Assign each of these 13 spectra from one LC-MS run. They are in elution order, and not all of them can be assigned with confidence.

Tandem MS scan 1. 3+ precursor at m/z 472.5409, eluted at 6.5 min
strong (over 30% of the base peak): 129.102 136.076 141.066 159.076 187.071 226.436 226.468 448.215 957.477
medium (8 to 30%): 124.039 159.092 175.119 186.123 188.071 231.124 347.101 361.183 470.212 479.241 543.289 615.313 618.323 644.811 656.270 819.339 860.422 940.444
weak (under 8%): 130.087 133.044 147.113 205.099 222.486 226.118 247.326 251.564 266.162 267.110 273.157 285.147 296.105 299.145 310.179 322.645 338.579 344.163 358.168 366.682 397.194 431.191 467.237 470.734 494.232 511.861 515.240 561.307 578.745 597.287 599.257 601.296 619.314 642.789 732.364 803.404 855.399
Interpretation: MKHEAYGEC(cam)YK, 99%
Formula: C61H90N16O19S2
Fragment ions: 147.113 is y1, 310.179 is y2, 470.212 is y3, 599.257 is y4, 656.270 is y5, 819.339 is y6, 578.745 is y9^2, 642.789 is y10^2, 597.287 is b5, 299.145 is b5^2, 129.102 is y1-H2O, 130.087 is y1-NH3, 133.044 is imm(C(cam)), 136.076 is imm(Y)

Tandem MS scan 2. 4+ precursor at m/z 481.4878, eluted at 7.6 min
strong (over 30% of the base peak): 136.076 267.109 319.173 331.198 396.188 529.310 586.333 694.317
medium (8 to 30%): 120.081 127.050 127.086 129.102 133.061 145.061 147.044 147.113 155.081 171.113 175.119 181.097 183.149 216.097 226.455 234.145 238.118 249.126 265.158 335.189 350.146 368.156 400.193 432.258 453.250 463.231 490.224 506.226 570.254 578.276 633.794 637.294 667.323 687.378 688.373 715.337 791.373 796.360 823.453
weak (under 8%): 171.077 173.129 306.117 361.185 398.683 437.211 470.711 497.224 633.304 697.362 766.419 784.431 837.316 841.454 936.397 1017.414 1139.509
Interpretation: GERGPP(ox)GESGAAGPTGPIGSR, 70% / something unlisted, 30%
Fragment ions: 175.119 is y1, 319.173 is y3, 432.258 is y4, 529.310 is y5, 265.158 is y5^2, 586.333 is y6, 687.378 is y7, 784.431 is y8, 841.454 is y9, 400.193 is b4, 249.126 is b5^2, 667.323 is b7, 796.360 is b8, 398.683 is b8^2, 470.711 is b10^2, 506.226 is b11^2, 1139.509 is b13, 570.254 is b13^2, 335.189 is y7-H2O^2, 766.419 is y8-H2O, 497.224 is b11-H2O^2, 216.097 is int SGA

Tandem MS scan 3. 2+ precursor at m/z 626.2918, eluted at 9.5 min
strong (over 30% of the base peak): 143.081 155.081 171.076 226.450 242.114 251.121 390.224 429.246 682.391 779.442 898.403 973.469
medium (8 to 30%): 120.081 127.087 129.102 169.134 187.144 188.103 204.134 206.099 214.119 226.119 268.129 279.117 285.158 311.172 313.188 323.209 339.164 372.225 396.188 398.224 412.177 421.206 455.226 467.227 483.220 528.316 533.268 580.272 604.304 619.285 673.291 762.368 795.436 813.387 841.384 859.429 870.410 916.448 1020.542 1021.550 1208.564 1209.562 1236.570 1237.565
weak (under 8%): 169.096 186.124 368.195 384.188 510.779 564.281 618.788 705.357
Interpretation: MFGGPGTASRPSS, 90%
Formula: C52H82N16O18S
Fragment ions: 533.268 is y5, 604.304 is y6, 705.357 is y7, 762.368 is y8, 859.429 is y9, 916.448 is y10, 973.469 is y11, 279.117 is b2, 421.206 is y9-H2O^2, 251.121 is a2, 120.081 is imm(F)

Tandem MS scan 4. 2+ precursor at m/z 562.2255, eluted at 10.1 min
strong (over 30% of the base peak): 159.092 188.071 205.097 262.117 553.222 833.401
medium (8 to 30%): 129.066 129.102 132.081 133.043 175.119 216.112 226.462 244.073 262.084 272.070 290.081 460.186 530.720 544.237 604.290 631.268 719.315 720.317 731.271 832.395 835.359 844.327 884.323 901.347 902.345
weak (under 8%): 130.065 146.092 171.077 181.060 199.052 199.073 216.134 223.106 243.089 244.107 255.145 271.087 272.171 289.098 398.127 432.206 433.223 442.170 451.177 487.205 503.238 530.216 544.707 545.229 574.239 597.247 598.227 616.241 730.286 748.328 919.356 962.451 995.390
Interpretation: QC(cam)SKEDGGGW, 99%
Formula: C45H66N14O18S
Fragment ions: 205.097 is y1, 262.117 is y2, 748.328 is y7, 835.359 is y8, 995.390 is y9, 289.098 is b2, 919.356 is b9, 460.186 is b9^2, 244.107 is y2-H2O, 271.087 is b2-H2O, 272.070 is b2-NH3, 487.205 is b4-NH3, 616.241 is b5-NH3, 730.286 is b6-H2O, 731.271 is b6-NH3, 844.327 is b8-H2O, 901.347 is b9-H2O, 451.177 is b9-H2O^2, 553.222 is precursor-H2O^2, 216.134 is int SK, 133.043 is imm(C(cam)), 159.092 is imm(W), 902.345 is b9-H2O isotope

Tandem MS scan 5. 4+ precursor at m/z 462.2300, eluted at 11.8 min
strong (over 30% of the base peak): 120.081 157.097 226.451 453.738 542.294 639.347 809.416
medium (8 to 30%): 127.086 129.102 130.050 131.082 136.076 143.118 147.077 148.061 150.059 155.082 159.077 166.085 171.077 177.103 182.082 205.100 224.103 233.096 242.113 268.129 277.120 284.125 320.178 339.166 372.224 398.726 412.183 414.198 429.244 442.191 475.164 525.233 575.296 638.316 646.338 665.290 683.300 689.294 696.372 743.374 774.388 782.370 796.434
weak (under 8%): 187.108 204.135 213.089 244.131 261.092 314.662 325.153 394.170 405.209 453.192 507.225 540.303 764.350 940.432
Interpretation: TGP(ox)P(ox)GPSGISGPP(ox)GPP(ox)GPAGK, 55% / TGPP(ox)GP(ox)SGISGPP(ox)GPP(ox)GPAGK, 15% / something unlisted, 30%
Localization is not certain.
Fragment ions (best match): 204.135 is y2, 372.224 is y4, 429.244 is y5, 542.294 is y6, 639.347 is y7, 320.178 is y7^2, 696.372 is y8, 809.416 is y9, 405.209 is y9^2, 453.738 is y10^2, 159.077 is b2, 442.191 is b5, 683.300 is b8, 940.432 is b11, 129.102 is y1-H2O, 187.108 is y2-NH3, 665.290 is b8-H2O, 131.082 is a2, 244.131 is a3, 414.198 is a5, 224.103 is int GPS-H2O, 242.113 is int GPS, 268.129 is int P(ox)GP, 284.125 is int GP(ox)P(ox), 325.153 is int GPP(ox)G, 339.166 is int P(ox)GPA, 412.183 is int P(ox)GPSG, 525.233 is int P(ox)P(ox)GPSG

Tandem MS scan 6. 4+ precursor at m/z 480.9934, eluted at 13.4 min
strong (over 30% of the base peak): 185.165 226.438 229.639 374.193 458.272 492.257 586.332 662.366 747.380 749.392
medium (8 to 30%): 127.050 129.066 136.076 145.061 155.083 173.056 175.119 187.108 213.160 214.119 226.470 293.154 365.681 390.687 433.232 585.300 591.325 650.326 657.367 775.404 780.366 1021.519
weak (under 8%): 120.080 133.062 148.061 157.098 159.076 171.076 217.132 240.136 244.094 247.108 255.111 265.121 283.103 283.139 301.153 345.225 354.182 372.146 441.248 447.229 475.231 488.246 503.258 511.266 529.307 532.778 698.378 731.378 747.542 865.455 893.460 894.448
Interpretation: GDAGAP(ox)GERGPP(ox)GLAGAP(ox)GLR, 60% / GDAGAPGERGP(ox)P(ox)GLAGAP(ox)GLR, 5% / something unlisted, 35%
Localization is not certain.
Fragment ions (best match): 175.119 is y1, 345.225 is y3, 458.272 is y4, 229.639 is y4^2, 529.307 is y5, 586.332 is y6, 657.367 is y7, 775.404 is y16^2, 173.056 is b2, 244.094 is b3, 372.146 is b5, 441.248 is y4-NH3, 283.103 is b4-H2O, 780.366 is b18-NH3^2, 145.061 is a2

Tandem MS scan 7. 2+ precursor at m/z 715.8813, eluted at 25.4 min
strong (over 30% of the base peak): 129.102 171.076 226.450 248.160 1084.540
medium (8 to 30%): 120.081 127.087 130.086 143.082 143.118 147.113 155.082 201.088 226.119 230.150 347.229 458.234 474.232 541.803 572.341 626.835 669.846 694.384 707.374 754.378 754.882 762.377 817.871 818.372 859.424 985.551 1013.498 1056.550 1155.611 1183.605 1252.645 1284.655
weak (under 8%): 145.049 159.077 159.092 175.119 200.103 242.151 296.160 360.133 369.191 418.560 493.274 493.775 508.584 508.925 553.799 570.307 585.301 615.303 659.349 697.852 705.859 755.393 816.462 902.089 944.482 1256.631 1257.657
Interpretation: (carb)-GVC(cam)VRPFPGAVTK, 80% / something unlisted, 20%
Fragment ions: 147.113 is y1, 248.160 is y2, 347.229 is y3, 572.341 is y6, 816.462 is y8, 200.103 is b2, 360.133 is b3, 615.303 is b5, 859.424 is b7, 1013.498 is b9, 1084.540 is b10, 1183.605 is b11, 1284.655 is b12, 129.102 is y1-H2O, 130.086 is y1-NH3, 230.150 is y2-H2O, 1155.611 is a11, 707.374 is precursor-NH3^2, 226.119 is int PGA, 120.081 is imm(F)

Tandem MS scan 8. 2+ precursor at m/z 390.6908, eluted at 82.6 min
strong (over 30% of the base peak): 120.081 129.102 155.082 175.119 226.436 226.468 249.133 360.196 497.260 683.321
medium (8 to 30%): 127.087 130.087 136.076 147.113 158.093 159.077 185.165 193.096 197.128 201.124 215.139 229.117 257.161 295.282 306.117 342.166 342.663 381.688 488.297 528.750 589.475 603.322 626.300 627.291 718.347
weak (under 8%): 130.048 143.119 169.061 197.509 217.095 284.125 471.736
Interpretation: PGEHGQR, 98%
Formula: C31H49N13O11
Fragment ions: 175.119 is y1, 360.196 is y3, 497.260 is y4, 249.133 is y4^2, 626.300 is y5, 683.321 is y6, 342.166 is y6^2, 155.082 is b2, 284.125 is b3, 158.093 is y1-NH3, 127.087 is a2, 381.688 is precursor-H2O^2

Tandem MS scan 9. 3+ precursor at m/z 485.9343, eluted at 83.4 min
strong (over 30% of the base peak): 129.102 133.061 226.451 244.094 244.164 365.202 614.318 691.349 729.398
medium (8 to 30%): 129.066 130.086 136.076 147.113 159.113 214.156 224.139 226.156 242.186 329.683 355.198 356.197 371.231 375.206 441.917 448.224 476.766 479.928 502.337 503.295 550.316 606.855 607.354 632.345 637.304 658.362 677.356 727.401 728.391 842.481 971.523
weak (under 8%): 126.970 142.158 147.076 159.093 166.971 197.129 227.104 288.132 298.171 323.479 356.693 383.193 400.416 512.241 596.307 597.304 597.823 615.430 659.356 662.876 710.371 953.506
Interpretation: N(deam)QLKELPEKMPK, 75% / NQ(deam)LKELPEKMPK, 25%
Localization is not certain.
Fragment ions (best match): 147.113 is y1, 244.164 is y2, 375.206 is y3, 503.295 is y4, 632.345 is y5, 729.398 is y6, 365.202 is y6^2, 842.481 is y7, 971.523 is y8, 550.316 is y9^2, 606.855 is y10^2, 244.094 is b2, 614.318 is b5, 727.401 is b6, 953.506 is b8, 129.102 is y1-H2O, 130.086 is y1-NH3, 226.156 is y2-H2O, 356.197 is y6-H2O^2, 356.693 is y6-NH3^2, 596.307 is b5-H2O, 710.371 is b6-NH3, 355.198 is b6-H2O^2, 479.928 is precursor-H2O^3, 227.104 is int PE, 242.186 is int LK, 371.231 is int LKE

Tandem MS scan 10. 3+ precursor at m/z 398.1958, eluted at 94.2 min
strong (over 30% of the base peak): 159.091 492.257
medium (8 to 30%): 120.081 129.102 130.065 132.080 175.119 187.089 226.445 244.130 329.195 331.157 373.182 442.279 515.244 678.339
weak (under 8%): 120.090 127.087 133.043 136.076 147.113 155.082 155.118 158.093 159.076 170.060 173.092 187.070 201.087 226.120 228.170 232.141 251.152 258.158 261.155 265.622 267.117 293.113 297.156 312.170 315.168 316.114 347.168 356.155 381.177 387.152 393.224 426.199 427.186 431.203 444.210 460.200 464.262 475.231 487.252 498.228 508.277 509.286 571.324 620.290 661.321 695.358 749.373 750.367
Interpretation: KDAEAWFT(-h2o)SR, 55% / KDAEAWFTS(-h2o)R, 35%
Localization is not certain.
Fragment ions (best match): 175.119 is y1, 492.257 is y4, 678.339 is y5, 749.373 is y6, 475.231 is y8^2, 244.130 is b2, 315.168 is b3, 444.210 is b4, 515.244 is b5, 158.093 is y1-NH3, 331.157 is y5-NH3^2, 431.203 is y7-NH3^2, 226.120 is b2-H2O, 297.156 is b3-H2O, 426.199 is b4-H2O, 427.186 is b4-NH3, 487.252 is a5, 159.076 is int DA-CO, 173.092 is int AE-CO, 187.070 is int DA, 201.087 is int AE, 316.114 is int DAE, 387.152 is int DAEA, 120.081 is imm(F), 159.091 is imm(W)

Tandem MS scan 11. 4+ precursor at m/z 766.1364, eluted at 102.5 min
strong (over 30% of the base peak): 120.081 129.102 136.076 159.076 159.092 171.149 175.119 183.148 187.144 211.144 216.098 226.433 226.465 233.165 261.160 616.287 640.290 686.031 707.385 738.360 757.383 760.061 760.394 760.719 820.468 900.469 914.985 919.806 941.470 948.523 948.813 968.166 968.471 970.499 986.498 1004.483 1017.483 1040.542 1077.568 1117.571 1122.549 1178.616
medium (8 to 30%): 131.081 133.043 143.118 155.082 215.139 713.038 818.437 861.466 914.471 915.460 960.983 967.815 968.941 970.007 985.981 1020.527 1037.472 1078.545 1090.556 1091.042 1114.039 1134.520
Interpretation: TGGSGPARPPWLPARPGATPPGPGWAFSC(cam)R at M+3, 90%
Formula: C138H204N42O36S
Fragment ions: 175.119 is y1, 640.290 is y5, 1037.472 is y9, 1134.520 is y10, 616.287 is y11^2, 941.470 is y18^2, 1091.042 is y20^2, 760.061 is y21^3, 900.469 is y25^3, 986.498 is y29^3, 159.076 is b2, 216.098 is b3, 914.471 is b19^2, 131.081 is a2, 120.081 is imm(F), 133.043 is imm(C(cam)), 159.092 is imm(W), 760.394 is y21^3 isotope

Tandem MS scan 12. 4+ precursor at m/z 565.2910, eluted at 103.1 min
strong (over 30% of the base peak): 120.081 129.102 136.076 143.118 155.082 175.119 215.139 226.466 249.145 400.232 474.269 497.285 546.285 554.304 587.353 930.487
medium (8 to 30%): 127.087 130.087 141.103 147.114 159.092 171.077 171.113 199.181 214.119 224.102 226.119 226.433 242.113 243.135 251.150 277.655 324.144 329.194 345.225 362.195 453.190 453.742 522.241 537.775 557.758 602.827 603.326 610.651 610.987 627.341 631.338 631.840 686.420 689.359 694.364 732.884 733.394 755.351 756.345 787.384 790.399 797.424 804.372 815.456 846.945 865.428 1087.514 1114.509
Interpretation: IEWHLN(deam)AFSTKDEVIEAVR, 98%
Formula: C102H156N26O32
Fragment ions: 175.119 is y1, 345.225 is y3, 474.269 is y4, 587.353 is y5, 686.420 is y6, 815.456 is y7, 930.487 is y8, 732.884 is y13^2, 790.399 is y14^2, 846.945 is y15^2, 610.651 is y16^3, 243.135 is b2, 865.428 is b7, 215.139 is a2, 453.190 is int EWH, 120.081 is imm(F), 159.092 is imm(W), 610.987 is y16^3 isotope

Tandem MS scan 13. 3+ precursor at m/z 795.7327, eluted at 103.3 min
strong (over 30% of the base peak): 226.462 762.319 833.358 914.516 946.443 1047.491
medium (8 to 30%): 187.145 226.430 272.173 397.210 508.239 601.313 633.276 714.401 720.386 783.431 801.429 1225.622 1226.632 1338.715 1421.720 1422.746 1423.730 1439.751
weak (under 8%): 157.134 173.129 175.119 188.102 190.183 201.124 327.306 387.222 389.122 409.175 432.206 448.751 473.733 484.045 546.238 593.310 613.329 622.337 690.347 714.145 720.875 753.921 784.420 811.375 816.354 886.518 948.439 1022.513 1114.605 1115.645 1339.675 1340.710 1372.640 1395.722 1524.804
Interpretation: MRDVVLSIVN(-nh3)DLTIAESNC(cam)PR, 70% / something unlisted, 30%
Fragment ions: 175.119 is y1, 272.173 is y2, 432.206 is y3, 546.238 is y4, 633.276 is y5, 762.319 is y6, 833.358 is y7, 946.443 is y8, 473.733 is y8^2, 1047.491 is y9, 1372.640 is y12, 601.313 is b5, 714.401 is b6, 801.429 is b7, 914.516 is b8, 1225.622 is b11, 1338.715 is b12, 1439.751 is b13, 720.386 is b13^2, 783.431 is b7-H2O, 448.751 is b8-H2O^2, 1421.720 is b13-H2O, 1422.746 is b13-NH3, 886.518 is a8, 173.129 is int LS-CO, 201.124 is int LS, 397.210 is int SIVN(-nh3), 1226.632 is b11 isotope

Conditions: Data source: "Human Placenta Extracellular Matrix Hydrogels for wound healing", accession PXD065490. The biological source of the sample is Homo sapiens. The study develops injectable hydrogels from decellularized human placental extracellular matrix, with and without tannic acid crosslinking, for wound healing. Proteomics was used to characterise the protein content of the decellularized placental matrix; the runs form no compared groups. Recorded for this sample: material: decellularized placental extracellular matrix. The protease here was trypsin. Measurements were performed with Orbitrap Exploris 480 as the instrument.